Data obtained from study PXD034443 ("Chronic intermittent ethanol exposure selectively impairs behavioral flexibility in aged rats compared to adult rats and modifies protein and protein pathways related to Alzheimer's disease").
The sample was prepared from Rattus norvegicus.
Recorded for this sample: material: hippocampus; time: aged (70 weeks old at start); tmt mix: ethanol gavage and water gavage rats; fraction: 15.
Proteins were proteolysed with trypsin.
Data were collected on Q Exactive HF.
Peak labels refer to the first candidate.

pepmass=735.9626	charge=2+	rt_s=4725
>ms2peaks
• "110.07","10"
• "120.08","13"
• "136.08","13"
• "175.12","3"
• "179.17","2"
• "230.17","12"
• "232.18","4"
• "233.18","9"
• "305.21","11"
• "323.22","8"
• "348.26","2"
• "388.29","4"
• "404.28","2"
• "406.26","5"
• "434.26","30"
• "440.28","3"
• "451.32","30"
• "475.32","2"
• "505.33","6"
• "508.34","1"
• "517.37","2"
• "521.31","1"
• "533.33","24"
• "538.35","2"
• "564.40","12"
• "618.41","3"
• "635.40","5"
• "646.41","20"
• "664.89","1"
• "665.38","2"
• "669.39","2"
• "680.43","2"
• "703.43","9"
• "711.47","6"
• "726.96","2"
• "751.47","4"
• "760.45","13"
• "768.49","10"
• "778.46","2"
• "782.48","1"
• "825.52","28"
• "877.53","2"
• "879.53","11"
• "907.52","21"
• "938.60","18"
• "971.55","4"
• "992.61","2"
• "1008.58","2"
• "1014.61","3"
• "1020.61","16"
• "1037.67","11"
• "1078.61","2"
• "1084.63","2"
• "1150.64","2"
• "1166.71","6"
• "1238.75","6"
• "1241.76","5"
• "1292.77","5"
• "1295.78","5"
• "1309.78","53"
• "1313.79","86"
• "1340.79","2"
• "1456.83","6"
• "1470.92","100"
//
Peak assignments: 120.08: Imm-F, 305.21: intact tag, 406.26: a1, 434.26: b1, 451.32: y1, 505.33: a2, 533.33: b2, 564.40: y2, 618.41: a3, 646.41: b3, 703.43: b4, 711.47: y3, 726.96: parent-H2O²⁺, 751.47: y4-NH3, 760.45: b5, 768.49: y4, 825.52: y5, 879.53: a6, 907.52: b6, 938.60: y6, 992.61: a7, 1020.61: b7, 1037.67: y7, 1470.92: parent
Suggested sequence: [TMTpro]-EVLGGFLK[TMTpro] [99%]
Chemical formula: C57[13C]14H117N11[15N]4O17; Error: +0.2 ppm; Matched intensity: 58%; Stretches of unproven order: none